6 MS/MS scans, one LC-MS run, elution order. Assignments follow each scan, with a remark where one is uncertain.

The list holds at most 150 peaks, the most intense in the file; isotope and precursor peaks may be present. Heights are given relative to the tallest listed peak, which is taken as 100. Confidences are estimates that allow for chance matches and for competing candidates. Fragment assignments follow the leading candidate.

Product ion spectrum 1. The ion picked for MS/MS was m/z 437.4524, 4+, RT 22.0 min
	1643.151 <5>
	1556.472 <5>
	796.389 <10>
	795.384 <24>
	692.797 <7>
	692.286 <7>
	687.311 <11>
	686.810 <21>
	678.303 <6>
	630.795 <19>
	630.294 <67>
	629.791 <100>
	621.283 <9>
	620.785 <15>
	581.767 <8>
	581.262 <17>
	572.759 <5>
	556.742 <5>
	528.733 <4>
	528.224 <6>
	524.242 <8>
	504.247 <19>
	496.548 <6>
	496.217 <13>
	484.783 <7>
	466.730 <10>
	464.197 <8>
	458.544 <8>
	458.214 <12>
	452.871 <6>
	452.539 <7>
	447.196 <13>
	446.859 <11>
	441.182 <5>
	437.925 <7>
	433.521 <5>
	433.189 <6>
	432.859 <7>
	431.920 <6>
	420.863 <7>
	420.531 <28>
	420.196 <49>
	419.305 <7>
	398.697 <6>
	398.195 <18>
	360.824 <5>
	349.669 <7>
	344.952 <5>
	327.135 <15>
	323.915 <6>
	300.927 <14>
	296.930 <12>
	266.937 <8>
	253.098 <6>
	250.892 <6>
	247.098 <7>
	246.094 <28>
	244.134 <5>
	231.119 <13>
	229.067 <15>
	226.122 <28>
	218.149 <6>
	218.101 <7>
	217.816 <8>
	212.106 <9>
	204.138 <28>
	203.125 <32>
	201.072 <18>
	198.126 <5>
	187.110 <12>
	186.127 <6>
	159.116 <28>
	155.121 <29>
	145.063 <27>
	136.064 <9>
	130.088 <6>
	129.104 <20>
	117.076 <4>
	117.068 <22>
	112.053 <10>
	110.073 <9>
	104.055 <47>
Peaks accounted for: y2 204.138, y6 504.247, y7^2 349.669, y8 795.384, y8^2 398.195, y9^2 466.730, y10^2 524.242, y11^2 581.262, y12^2 629.791, y12^3 420.196, y13^2 686.810, b2 145.063, b3 244.134, y1-H2O 129.104, y1-NH3 130.088, y2-H2O 186.127, y2-NH3 187.110, y9-NH3^2 458.214, y11-NH3^2 572.759, y12-H2O^2 620.785, y13-NH3^2 678.303, b3-H2O 226.122, a2 117.068, int. VM-CO 203.125, int. NP 212.106, int. MN-CO 218.101, int. VM 231.119, int. MN 246.094, int. DH 253.098, int. PND 327.135, int. NPND 441.182, int. PNDH 464.197, immonium M 104.055, immonium H 110.073, int. MN isotope 247.098, y8^2 isotope 398.697, y12^3 isotope 420.531, y12^3 2nd isotope 420.863, y11^2 isotope 581.767, y12-H2O^2 isotope 621.283, y12^2 isotope 630.294, y12^2 2nd isotope 630.795, y13^2 isotope 687.311, y8 isotope 796.389
Rank 1: GSVMNPNDHPH[Carbamidomethyl]GGGEGK
Confidence: moderate, 70%
Competing matches: something else - very weak, 30%
Observed mass: 1745.780 Da

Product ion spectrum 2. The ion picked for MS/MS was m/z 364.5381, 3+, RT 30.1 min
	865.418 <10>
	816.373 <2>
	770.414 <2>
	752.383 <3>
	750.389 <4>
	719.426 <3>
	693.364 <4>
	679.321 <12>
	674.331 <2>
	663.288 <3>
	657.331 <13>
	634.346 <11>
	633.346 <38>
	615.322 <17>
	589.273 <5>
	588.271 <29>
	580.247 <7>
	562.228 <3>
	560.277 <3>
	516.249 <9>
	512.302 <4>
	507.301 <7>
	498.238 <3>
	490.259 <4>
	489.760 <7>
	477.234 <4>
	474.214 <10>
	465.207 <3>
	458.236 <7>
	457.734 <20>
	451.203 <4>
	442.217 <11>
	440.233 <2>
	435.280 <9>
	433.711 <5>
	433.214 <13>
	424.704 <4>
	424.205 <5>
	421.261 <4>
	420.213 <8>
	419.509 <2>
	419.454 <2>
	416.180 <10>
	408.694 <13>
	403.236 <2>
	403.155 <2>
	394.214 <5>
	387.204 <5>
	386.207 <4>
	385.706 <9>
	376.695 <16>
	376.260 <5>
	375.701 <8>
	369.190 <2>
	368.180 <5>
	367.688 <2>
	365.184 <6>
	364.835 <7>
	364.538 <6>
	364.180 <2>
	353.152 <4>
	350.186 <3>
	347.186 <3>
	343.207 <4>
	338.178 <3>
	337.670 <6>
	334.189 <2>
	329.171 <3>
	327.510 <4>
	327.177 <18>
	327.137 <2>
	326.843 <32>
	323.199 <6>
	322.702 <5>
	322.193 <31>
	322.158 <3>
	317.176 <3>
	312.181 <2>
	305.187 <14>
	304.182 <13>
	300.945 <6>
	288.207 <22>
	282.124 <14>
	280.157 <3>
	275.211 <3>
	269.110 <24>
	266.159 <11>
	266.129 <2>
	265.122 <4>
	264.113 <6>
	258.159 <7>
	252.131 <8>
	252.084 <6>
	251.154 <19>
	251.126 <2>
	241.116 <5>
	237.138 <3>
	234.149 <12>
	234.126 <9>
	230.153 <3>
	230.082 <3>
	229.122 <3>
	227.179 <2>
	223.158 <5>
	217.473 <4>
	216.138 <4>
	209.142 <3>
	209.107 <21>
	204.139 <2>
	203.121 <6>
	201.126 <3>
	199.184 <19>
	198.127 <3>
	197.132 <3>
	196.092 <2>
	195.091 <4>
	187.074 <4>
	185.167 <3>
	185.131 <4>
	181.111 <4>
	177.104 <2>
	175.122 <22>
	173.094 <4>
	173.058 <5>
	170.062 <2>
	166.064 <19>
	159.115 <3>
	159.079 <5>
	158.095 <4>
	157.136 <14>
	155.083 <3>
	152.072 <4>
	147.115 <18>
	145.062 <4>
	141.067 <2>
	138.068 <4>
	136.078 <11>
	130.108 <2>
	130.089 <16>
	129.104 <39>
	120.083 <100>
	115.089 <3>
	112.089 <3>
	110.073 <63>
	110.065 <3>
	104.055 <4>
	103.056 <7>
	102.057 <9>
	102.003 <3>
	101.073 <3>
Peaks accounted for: y1 175.122, y6 770.414, b2 209.107, b3 322.193, b6^2 338.178, y1-NH3 158.095, b3-H2O 304.182, b6-H2O 657.331, b6-H2O^2 329.171, a2 181.111, prec^3 364.538, immonium H 110.073, immonium R-NH3 112.089, immonium F 120.083, b3 isotope 323.199
Rank 1: HAIHS[Dehydrated]FNKR
Confidence: very weak, 35%
Competing matches: something else - moderate, 65%
Observed mass: 1090.592 Da

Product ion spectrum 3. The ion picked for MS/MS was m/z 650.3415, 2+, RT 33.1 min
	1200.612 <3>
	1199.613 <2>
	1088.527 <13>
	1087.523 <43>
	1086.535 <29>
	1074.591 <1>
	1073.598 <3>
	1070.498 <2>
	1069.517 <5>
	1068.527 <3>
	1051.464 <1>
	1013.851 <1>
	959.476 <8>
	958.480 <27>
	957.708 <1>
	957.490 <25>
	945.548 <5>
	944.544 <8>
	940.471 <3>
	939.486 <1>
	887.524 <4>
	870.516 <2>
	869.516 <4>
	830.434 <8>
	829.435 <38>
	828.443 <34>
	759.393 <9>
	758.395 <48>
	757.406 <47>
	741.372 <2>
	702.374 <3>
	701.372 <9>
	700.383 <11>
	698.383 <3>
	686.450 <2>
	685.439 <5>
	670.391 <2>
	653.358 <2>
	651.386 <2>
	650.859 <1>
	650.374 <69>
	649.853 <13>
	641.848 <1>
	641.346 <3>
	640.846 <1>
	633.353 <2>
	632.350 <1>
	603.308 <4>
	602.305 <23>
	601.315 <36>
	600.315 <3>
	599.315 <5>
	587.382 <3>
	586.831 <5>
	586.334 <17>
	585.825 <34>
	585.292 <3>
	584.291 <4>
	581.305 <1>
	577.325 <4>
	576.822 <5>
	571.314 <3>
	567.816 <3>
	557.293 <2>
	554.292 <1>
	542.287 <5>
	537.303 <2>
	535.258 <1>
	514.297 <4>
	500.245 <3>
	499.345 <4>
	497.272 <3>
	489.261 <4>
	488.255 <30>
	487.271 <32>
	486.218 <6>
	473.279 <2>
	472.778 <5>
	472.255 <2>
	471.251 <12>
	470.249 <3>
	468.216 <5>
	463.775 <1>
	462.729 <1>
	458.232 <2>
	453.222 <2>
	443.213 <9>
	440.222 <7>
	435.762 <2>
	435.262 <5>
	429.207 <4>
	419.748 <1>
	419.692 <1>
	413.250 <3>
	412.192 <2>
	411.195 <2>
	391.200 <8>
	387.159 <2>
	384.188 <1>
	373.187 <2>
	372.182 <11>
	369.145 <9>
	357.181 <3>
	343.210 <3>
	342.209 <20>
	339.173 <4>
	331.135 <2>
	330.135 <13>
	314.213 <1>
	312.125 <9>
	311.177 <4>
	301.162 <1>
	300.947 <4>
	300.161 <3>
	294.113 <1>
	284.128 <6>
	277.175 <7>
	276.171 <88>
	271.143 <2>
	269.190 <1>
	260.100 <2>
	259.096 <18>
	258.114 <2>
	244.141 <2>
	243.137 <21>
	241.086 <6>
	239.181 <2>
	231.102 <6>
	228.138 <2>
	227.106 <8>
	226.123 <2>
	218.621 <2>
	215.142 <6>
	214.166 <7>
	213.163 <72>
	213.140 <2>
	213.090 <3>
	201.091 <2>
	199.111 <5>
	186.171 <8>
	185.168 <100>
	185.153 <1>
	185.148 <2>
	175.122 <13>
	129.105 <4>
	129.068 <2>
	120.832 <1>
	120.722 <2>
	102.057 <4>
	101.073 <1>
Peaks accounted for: y1 175.122, y2 276.171, y3 391.200, y4 488.255, y5 602.305, y6 701.372, y7 758.395, y8 829.435, y9 958.480, y10 1087.523, y11 1200.612, b2 213.163, b3 342.209, b4 471.251, b5 542.287, b6 599.315, b7 698.383, y3-H2O 373.187, y4-H2O 470.249, y5-H2O 584.291, y7-NH3 741.372, y9-H2O 940.471, y10-H2O 1069.517, y10-NH3 1070.498, y10-H2O^2 535.258, b6-H2O 581.305, a2 185.168, a3 314.213, a5 514.297, a6 571.314, a7 670.391, int. AGV 228.138, int. EAG 258.114, int. GVN 271.143, int. VNP 311.177, int. EEA-H2O 312.125, int. EEA 330.135, int. EAGV 357.181, int. LEE 372.182, int. EEAG 387.159, immonium E 102.057, a2 isotope 186.171, b2 isotope 214.166, y2 isotope 277.175, int. EEA isotope 331.135, b3 isotope 343.210, b4 isotope 472.255, y4 isotope 489.261, b6 isotope 600.315, y5 isotope 603.308, y6 isotope 702.374, y7 isotope 759.393, y8 isotope 830.434, y9 isotope 959.476, y10 isotope 1088.527
Rank 1: VLEEAGVNPN[Deamidated]TR
Confidence: strong, 95%
Mass error: +16.8 ppm; Taxon: Brochothrix thermosphacta; Observed mass: 1298.668 Da

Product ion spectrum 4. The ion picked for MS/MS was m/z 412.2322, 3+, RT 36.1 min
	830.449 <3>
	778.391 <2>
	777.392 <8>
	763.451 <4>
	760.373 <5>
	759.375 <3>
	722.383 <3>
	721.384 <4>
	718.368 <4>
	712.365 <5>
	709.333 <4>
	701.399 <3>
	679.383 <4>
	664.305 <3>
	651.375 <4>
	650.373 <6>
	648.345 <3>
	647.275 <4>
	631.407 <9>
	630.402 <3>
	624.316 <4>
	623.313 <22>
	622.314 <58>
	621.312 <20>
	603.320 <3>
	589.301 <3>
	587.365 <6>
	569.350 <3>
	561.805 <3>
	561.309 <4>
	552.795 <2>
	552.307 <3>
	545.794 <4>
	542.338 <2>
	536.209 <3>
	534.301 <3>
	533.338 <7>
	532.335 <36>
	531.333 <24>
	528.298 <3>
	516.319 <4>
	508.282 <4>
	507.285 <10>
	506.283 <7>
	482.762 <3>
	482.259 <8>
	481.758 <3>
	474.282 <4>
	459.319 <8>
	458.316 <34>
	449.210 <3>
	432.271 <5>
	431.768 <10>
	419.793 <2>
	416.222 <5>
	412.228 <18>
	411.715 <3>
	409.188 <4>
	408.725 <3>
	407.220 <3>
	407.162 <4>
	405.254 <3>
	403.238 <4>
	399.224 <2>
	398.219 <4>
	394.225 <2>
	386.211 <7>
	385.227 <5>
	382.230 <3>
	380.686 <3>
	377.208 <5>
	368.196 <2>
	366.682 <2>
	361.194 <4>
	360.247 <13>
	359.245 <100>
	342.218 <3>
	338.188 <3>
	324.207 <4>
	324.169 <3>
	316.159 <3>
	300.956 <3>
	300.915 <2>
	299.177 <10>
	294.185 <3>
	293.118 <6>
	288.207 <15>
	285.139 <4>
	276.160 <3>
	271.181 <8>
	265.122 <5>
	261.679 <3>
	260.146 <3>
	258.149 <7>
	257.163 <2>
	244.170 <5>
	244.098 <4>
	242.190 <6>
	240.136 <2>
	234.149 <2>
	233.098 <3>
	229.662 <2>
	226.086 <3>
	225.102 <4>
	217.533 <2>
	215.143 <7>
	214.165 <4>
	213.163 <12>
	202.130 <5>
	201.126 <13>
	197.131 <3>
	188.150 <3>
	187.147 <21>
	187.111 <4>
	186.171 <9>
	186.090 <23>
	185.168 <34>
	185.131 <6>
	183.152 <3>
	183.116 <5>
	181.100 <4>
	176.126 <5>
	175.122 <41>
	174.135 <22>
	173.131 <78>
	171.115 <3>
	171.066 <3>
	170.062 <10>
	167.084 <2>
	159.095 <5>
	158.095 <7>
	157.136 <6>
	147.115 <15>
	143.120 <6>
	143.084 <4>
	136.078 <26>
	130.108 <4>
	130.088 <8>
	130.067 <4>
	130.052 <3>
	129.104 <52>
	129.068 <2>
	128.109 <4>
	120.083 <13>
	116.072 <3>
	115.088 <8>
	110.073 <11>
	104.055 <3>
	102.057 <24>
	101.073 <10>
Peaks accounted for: y1 147.115, y3 403.238, y4 516.319, b2 260.146, b3 361.194, b3^2 181.100, b4 474.282, b5 589.301, b7^2 416.222, y1-H2O 129.104, y1-NH3 130.088, y2-H2O 257.163, y2-NH3 258.149, y3-NH3 386.211, b7-H2O^2 407.220, a5 561.309, immonium Q 101.073, immonium E 102.057, immonium M 104.055
Rank 1: KMTLDELQQK selected as M+1
Confidence: very weak, 30%
Competing matches: something else - moderate, 70%
Observed mass: 1233.675 Da (M+1 peak)

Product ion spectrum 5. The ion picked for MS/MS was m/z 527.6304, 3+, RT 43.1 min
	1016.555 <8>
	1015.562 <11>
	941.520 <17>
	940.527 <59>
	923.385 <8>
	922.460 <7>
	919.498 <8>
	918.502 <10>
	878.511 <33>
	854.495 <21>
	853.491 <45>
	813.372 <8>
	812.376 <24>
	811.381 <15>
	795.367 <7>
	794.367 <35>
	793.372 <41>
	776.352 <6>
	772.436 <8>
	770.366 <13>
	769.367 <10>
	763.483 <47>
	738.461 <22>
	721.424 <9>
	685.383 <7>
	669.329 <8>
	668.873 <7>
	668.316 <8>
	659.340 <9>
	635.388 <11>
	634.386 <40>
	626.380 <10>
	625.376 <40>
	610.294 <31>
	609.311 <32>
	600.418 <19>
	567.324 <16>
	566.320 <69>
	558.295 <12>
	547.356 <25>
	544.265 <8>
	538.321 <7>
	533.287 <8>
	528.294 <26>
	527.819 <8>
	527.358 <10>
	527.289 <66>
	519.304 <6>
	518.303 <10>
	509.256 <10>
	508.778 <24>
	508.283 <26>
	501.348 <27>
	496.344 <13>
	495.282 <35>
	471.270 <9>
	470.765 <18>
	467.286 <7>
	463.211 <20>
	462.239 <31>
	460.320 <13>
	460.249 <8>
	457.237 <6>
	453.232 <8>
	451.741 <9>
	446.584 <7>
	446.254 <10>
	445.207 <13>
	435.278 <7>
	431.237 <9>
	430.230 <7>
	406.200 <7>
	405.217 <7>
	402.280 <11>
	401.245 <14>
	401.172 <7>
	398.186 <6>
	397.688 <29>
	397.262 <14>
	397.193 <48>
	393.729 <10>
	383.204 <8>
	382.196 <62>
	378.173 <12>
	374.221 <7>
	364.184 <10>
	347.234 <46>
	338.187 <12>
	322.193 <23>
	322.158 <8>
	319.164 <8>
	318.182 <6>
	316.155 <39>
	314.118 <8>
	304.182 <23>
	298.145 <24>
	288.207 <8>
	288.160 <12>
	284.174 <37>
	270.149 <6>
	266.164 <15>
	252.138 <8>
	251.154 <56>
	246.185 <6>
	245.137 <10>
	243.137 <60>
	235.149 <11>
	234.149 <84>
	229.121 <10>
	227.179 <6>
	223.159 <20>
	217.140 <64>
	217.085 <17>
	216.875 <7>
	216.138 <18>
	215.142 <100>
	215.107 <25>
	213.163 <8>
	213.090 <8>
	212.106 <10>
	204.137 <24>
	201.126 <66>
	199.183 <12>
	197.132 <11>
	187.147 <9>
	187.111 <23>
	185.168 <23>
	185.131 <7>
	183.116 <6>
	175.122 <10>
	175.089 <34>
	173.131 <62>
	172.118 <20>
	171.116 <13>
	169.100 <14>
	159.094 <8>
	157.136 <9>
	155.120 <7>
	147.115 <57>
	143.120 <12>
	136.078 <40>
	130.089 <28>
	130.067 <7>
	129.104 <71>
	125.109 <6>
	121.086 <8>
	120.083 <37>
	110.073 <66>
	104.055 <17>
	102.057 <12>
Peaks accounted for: y1 147.115, y2 234.149, y3 347.234, y4 460.320, y5 547.356, y6 634.386, y7 721.424, y9 918.502, y10 1015.562, y10^2 508.283, y13^2 668.873, y13^3 446.254, b2 245.137, b3 382.196, b4 495.282, b5 566.320, y1-H2O 129.104, y1-NH3 130.089, y2-H2O 216.138, y8-H2O^2 393.729, b3-H2O 364.184, b10-NH3^2 509.256, b12-NH3^2 609.311, a2 217.140, a4 467.286, int. SSI-H2O 270.149, int. SSI 288.160, int. HLA 322.193, int. SSII 401.245, int. IHLA 435.278, immonium M 104.055, immonium H 110.073, y13^3 isotope 446.584, b5 isotope 567.324, y6 isotope 635.388, y9 isotope 919.498
Rank 1: MIHLAPNT[Dehydrated]SSSIISK
Confidence: moderate, 80%
Competing matches: MIHLAPNTS[Dehydrated]SSIISK - very weak, 10%; something else - very weak, 10%
The doubt is over which residue is modified.
Taxon: Brochothrix thermosphacta; Observed mass: 1579.869 Da

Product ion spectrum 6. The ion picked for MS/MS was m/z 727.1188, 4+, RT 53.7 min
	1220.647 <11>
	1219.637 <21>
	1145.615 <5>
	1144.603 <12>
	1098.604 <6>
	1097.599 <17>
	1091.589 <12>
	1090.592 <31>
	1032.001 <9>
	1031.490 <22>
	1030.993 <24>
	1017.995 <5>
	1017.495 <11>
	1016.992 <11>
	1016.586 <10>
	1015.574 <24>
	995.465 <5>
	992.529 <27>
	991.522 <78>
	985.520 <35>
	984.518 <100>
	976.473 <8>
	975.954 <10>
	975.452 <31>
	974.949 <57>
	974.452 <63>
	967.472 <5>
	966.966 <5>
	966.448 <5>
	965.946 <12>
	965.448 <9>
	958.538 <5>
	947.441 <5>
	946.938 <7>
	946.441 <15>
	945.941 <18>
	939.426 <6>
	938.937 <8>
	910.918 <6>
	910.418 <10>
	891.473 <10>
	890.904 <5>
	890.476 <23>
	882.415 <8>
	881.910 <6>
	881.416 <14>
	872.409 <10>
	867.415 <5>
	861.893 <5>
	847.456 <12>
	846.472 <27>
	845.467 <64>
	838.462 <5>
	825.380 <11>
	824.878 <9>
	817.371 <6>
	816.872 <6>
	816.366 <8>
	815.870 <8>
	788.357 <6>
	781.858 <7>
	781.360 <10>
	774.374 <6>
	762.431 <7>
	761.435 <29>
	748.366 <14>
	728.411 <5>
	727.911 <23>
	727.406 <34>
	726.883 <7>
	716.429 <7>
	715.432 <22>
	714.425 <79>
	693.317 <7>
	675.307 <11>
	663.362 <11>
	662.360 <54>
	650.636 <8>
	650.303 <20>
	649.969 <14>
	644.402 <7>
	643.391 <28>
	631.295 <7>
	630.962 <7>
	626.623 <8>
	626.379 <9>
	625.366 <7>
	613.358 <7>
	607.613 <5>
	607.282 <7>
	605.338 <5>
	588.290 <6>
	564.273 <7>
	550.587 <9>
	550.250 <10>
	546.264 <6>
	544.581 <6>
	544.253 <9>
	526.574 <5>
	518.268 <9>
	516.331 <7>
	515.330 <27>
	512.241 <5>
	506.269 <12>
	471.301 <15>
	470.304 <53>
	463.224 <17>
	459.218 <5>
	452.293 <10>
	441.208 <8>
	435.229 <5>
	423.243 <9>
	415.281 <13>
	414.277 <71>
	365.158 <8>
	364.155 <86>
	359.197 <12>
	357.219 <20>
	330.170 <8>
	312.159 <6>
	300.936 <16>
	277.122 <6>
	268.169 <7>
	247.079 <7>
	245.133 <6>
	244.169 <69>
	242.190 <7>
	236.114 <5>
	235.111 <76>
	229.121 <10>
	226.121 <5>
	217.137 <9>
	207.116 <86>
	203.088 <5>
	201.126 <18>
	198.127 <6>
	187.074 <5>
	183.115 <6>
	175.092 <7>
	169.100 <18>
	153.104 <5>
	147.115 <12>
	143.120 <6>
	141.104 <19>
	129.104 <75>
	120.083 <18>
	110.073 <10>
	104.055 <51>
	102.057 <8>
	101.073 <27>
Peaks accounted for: y1 147.115, y4 414.277, y5 515.330, y6 643.391, y7 714.425, y8 845.467, y10 1015.574, b2 169.100, b13^3 459.218, b15^2 781.360, b16^2 824.878, b16^3 550.250, b17^2 881.416, b18^2 945.941, b18^3 630.962, b19^2 974.452, b19^3 649.969, b20^2 1030.993, y1-H2O 129.104, y2-H2O 242.190, b16-H2O^2 815.870, b17-H2O^2 872.409, b19-H2O^2 965.448, a2 141.104, int. PGL 268.169, int. SLE-H2O 312.159, int. SLE 330.170, immonium Q 101.073, immonium E 102.057, immonium M 104.055, immonium H 110.073, immonium F 120.083, y4 isotope 415.281, y5 isotope 516.331, b16^3 isotope 550.587, b18^3 isotope 631.295, b19^3 isotope 650.303, b19^3 2nd isotope 650.636, y7 isotope 715.432, y7 2nd isotope 716.429, b15^2 isotope 781.858, b16-H2O^2 isotope 816.366, b16-H2O^2 2nd isotope 816.872, b16-H2O^2 3rd isotope 817.371, b16^2 isotope 825.380, y8 isotope 846.472, b17^2 isotope 881.910, b17^2 2nd isotope 882.415, b18^2 isotope 946.441, b18^2 2nd isotope 946.938, b18^2 3rd isotope 947.441, b19-H2O^2 isotope 965.946, b19-H2O^2 2nd isotope 966.448, b19^2 isotope 974.949, b19^2 2nd isotope 975.452, b19^2 3rd isotope 975.954, y10 isotope 1016.586, b20^2 isotope 1031.490
Rank 1: APFGGGVH[Carbamidomethyl]TPEMHADSLEGLMAQTPGLK
Confidence: very weak, 15%
Competing matches: APFGGGVHTPEMH[Carbamidomethyl]ADSLEGLMAQTPGLK - very weak, 10%; something else - moderate, 75%
The doubt is over which residue is modified.
Observed mass: 2904.446 Da

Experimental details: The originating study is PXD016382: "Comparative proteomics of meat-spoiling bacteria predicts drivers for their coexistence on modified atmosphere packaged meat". Experimental condition: material: bacterial cells; medium: meat simulation medium; time: exponential growth phase. The digesting enzyme was trypsin. Fragmentation by HCD; spectra measured on Q Exactive HF-X.